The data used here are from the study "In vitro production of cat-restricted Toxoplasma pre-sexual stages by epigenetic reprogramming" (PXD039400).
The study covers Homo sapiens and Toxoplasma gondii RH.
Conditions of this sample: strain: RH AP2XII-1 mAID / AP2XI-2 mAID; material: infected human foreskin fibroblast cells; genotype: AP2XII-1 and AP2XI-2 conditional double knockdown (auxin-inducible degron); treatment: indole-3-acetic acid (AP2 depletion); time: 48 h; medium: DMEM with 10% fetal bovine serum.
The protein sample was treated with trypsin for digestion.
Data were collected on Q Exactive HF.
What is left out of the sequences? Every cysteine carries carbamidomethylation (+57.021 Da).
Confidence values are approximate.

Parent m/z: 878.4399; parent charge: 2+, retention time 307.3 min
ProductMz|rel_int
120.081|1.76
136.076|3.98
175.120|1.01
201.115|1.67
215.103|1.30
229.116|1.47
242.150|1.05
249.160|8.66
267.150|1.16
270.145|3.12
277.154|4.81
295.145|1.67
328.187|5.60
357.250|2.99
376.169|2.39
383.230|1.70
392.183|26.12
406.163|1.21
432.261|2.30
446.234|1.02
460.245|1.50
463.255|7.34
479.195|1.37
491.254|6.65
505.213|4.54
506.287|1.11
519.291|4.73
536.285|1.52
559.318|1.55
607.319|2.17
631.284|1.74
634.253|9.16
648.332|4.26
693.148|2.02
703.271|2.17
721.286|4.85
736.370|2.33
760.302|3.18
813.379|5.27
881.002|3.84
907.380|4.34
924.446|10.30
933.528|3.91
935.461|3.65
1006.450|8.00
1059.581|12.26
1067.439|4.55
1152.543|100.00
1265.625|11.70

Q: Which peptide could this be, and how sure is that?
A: YIDVLPMFEESWVK
How sure: 99%
Other possibilities: none

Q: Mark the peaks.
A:
y9	1152.543
b3	392.183
y10	1265.625
y7	924.446
int(PMFEE)	634.253
a2	249.160
a4	463.255
b4	491.254
int(IDV)	328.187
int(PMFEES)	721.286
b2	277.154
y4	519.291
int(PMFE)	505.213
y5	648.332
immonium Y	136.076
int(PMF)	376.169
y3	432.261
immonium F	120.081
int(DV)	215.103
int(FEE)	406.163